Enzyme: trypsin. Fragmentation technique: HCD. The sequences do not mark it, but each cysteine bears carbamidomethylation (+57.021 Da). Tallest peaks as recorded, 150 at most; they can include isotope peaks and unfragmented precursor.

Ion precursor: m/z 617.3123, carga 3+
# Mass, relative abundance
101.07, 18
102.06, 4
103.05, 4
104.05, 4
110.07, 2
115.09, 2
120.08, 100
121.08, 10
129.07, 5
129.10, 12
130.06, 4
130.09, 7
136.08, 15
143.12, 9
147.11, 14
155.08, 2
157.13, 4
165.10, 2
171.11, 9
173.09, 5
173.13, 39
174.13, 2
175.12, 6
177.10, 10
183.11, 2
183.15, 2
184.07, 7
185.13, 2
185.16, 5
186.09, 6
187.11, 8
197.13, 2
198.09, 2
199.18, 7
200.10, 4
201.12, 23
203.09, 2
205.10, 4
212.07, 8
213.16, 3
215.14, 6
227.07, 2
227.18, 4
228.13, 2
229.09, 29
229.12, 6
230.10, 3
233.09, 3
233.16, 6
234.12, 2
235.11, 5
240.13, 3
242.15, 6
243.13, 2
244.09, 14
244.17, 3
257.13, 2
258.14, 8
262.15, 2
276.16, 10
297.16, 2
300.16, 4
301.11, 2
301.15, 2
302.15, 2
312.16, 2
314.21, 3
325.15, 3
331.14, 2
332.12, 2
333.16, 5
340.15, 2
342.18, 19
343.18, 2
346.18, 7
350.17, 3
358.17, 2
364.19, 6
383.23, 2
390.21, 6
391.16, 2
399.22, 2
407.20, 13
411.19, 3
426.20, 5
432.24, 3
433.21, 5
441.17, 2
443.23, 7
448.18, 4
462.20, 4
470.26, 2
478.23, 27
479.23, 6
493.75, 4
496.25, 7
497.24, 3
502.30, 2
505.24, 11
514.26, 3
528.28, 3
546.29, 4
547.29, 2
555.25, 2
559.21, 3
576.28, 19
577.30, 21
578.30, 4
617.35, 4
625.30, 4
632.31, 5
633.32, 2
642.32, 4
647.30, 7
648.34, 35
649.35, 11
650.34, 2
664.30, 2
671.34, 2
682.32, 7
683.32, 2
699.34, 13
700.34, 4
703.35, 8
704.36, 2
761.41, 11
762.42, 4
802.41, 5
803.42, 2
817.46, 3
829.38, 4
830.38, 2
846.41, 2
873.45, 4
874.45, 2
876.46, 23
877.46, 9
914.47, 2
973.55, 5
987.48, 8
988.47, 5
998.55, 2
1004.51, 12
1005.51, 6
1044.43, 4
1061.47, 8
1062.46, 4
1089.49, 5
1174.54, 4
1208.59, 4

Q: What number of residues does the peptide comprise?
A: Residue count: 17.

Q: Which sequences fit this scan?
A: NNITAQGFQDIAVAMEK, probability 99%

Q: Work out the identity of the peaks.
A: 147.11 [y1 +K], 276.16 [y2 +E], 407.20 [y3 +M], 478.23 [y4 +A], 577.30 [y5 +V], 648.34 [y6 +A], 761.41 [y7 +I], 876.46 [y8 +D], 1004.51 [y9 +Q], 1208.59 [y11 +GF], 229.09 [b2 +NN], 342.18 [b3 +I], 443.23 [b4 +T], 514.26 [b5 +A], 642.32 [b6 +Q], 699.34 [b7 +G], 846.41 [b8 +F], 1089.49 [b10 +QD], 129.10 [y1-H2O], 130.09 [y1-NH3], 258.14 [y2-H2O], 987.48 [y9-NH3], 493.75 [y9-H2O²⁺], 802.41 [y15-H2O²⁺], 212.07 [b2-NH3], 325.15 [b3-NH3], 426.20 [b4-NH3], 496.25 [b5-H2O], 497.24 [b5-NH3], 625.30 [b6-NH3], 682.32 [b7-NH3], 829.38 [b8-NH3], 143.12 [int AV-CO], 155.08 [int TA-H2O], 157.13 [int IA-CO], 171.11 [int AV], 173.09 [int TA], 177.10 [int GF-CO], 185.13 [int IA], 186.09 [int QG], 197.13 [int IT-H2O], 200.10 [int AQ], 201.12 [int DI-CO], 203.09 [int AM], 205.10 [int GF], 215.14 [int IT], 228.13 [int NI], 229.12 [int DI], 242.15 [int AVA], 244.09 [int QD], 257.13 [int AQG], 300.16 [int DIA], 301.15 [int TAQ], 302.15 [int VAM], 332.12 [int AME], 333.16 [int QGF], 358.17 [int TAQG], 399.22 [int DIAV], 448.18 [int GFQD], 101.07 [Imm-Q], 102.06 [Imm-E], 104.05 [Imm-M], 120.08 [Imm-F], 121.08 [Imm-F isotope], 230.10 [b2 isotope], 343.18 [b3 isotope], 479.23 [y4 isotope], 649.35 [y6 isotope], 650.34 [y6 2nd isotope], 683.32 [b7-NH3 isotope], 700.34 [b7 isotope], 762.42 [y7 isotope], 830.38 [b8-NH3 isotope], 877.46 [y8 isotope], 1005.51 [y9 isotope]

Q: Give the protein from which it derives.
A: F-actin-uncapping protein LRRC16A (CARMIL1, Q5VZK9), residues 609 to 625.

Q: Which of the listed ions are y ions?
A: y1, y2, y3, y4, y5, y6, y7, y8, y9 and y11.